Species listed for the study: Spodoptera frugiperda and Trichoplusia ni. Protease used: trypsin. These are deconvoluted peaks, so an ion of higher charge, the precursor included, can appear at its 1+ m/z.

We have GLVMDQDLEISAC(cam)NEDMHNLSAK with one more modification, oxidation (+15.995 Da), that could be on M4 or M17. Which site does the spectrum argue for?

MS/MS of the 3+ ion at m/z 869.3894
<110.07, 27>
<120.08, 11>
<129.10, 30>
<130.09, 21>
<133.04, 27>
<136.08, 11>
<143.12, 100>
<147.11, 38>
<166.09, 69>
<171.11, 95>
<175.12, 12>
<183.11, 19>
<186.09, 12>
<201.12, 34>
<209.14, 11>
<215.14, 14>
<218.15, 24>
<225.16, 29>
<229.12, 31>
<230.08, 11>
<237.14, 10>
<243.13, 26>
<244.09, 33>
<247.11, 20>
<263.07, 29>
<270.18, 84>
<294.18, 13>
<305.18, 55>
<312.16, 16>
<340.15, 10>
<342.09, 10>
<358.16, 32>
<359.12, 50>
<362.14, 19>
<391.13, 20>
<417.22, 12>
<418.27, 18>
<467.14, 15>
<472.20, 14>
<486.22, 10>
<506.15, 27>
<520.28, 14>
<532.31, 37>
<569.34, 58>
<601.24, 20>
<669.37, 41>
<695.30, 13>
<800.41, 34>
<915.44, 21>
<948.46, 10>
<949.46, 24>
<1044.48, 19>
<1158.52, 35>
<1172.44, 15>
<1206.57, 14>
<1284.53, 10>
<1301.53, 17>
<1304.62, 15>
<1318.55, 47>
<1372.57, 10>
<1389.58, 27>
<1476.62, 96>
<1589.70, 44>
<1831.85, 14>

Supporting ion data: y11 at 1318.55, y13 at 1476.62 and y14 at 1589.70. Fit: M4, not M17. M4 carries the modification: GLVM(ox)DQDLEISAC(cam)NEDMHNLSAK.

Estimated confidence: firm
Fragment annotation: 147.11 = y1, 218.15 = y2, 305.18 = y3, 418.27 = y4, 532.31 = y5, 669.37 = y6, 800.41 = y7, 915.44 = y8, 1044.48 = y9, 1158.52 = y10, 1318.55 = y11, 1389.58 = y12, 695.30 = y12++, 1476.62 = y13, 1589.70 = y14, 171.11 = b2, 270.18 = b3, 417.22 = b4, 129.10 = y1-H2O, 130.09 = y1-NH3, 201.12 = y2-NH3, 1301.53 = y11-NH3, 1372.57 = y12-NH3, 143.12 = a2, 215.14 = internal LE-CO, 229.12 = internal DL, 243.13 = internal LE, 244.09 = internal DQ, 247.11 = internal VM(ox), 263.07 = internal M(ox)D, 340.15 = internal DLE-H2O, 358.16 = internal DLE, 359.12 = internal DQD, 362.14 = internal VM(ox)D, 391.13 = internal M(ox)DQ, 472.20 = internal DQDL, 486.22 = internal QDLE, 506.15 = internal M(ox)DQD, 110.07 = immonium H, 133.04 = immonium C(cam)